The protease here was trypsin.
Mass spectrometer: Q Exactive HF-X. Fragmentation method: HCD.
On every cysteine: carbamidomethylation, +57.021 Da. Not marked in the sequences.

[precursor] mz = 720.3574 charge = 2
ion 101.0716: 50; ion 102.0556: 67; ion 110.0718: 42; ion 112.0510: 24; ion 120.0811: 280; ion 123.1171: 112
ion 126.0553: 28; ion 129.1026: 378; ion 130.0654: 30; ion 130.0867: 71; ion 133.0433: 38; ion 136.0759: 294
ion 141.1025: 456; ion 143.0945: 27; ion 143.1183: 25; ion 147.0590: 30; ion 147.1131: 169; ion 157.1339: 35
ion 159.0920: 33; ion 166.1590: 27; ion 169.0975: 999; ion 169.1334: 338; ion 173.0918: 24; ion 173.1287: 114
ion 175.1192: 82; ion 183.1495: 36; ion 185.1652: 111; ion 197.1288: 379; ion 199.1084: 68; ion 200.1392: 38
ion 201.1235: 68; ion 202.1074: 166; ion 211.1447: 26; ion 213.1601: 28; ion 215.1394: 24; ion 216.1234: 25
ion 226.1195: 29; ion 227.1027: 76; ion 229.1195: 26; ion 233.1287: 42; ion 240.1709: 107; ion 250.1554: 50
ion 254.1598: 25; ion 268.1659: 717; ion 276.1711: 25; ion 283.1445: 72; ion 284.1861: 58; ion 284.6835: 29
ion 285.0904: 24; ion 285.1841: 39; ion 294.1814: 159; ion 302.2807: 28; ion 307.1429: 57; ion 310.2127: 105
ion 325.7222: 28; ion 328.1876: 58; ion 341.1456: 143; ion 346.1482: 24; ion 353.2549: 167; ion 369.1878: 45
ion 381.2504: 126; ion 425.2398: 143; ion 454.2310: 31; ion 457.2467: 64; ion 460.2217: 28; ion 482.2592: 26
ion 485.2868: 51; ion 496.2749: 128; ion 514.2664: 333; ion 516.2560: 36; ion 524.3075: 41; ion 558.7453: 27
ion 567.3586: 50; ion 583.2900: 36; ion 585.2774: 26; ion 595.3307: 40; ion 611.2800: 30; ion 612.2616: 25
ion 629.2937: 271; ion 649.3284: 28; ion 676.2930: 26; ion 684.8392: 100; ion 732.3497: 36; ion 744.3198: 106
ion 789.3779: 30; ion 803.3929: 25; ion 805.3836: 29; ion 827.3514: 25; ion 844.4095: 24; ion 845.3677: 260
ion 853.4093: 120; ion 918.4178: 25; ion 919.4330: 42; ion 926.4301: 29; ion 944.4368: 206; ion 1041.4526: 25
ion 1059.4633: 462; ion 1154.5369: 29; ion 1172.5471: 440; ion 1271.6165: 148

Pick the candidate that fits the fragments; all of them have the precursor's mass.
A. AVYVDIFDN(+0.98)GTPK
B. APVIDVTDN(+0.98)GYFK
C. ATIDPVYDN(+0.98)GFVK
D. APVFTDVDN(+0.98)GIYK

Option B.

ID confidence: very strong, 99%
Peaks accounted for: y1 at 147.11 | y2 at 294.18 | y3 at 457.25 | y4 at 514.27 | y5 at 629.29 | y6 at 744.32 | y7 at 845.37 | y8 at 944.44 | y9 at 1059.46 | y10 at 1172.55 | y11 at 1271.62 | y12^2 at 684.84 | b2 at 169.10 | b3 at 268.17 | b4 at 381.25 | b5 at 496.27 | y1-H2O at 129.10 | y1-NH3 at 130.09 | y2-H2O at 276.17 | y5-NH3 at 612.26 | y7-H2O at 827.35 | y9-H2O at 1041.45 | y10-H2O at 1154.54 | b3-H2O at 250.16 | a2 at 141.10 | a3 at 240.17 | a4 at 353.25 | PV-CO internal at 169.13 | VT-CO internal at 173.13 | VI-CO internal at 185.17 | PV internal at 197.13 | VT internal at 201.12 | VI internal at 213.16 | ID internal at 229.12 | PVI internal at 310.21 | VID internal at 328.19 | PVID internal at 425.24 | PVIDV internal at 524.31 | Imm-F at 120.08 | Imm-Y at 136.08